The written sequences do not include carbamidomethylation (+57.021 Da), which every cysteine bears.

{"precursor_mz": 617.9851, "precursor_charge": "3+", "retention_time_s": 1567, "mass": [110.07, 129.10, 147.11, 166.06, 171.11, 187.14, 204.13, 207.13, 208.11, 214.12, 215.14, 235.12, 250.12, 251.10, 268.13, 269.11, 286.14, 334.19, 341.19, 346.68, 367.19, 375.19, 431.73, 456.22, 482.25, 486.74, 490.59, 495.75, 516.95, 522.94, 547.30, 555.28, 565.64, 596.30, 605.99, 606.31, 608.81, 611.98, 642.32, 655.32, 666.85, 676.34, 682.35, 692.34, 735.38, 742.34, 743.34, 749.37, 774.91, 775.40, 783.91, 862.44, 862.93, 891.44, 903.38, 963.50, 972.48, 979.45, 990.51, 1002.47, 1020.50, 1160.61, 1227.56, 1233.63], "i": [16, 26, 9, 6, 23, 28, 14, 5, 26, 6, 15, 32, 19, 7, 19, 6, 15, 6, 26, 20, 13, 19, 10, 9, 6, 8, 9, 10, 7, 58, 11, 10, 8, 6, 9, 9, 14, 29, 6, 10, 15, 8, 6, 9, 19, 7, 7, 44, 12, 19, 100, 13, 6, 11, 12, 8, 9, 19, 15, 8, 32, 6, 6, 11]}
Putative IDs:
1) [Acetyl]-DKPHVNVGTIGHVDHGK (almost certain)
Mods: acetylation on the N-terminus
Molecular formula: C80H126N26O25
Monoisotopic mass: 1850.9387 Da
Precursor mass error: -2.8 ppm
Organism: Homo sapiens
Measured neutral mass: 1850.933 Da
Order not shown by the fragments: V7-G8
Matched peaks: y1 147.11, y2 204.13, y3 341.19, y4 456.22, y5 555.28, y6 692.34, y6 2+ 346.68, y7 749.37, y7 2+ 375.19, y8 862.44, y8 2+ 431.73, y9 963.50, y9 2+ 482.25, y12 1233.63, y13 2+ 666.85, y14 2+ 735.38, y14 3+ 490.59, y15 2+ 783.91, y15 3+ 522.94, y16 3+ 565.64, b2 286.14, b6 2+ 367.19, b9 990.51, b9 2+ 495.75, b11 1160.61, y1-H2O 129.10, y12-NH3 2+ 608.81, y15-H2O 2+ 774.91, y15-NH3 2+ 775.40, b2-H2O 268.13, b2-NH3 269.11, b9-H2O 972.48, b9-H2O 2+ 486.74, parent-H2O 3+ 611.98, internal IG 171.11, internal TI-CO 187.14, internal VN 214.12, internal TI 215.14, internal PH 235.12, internal PHV 334.19, internal PHVNV 547.30, Imm-H 110.07

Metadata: The sample under study is from Homo sapiens. The sample was digested using trypsin. Frag. method: HCD.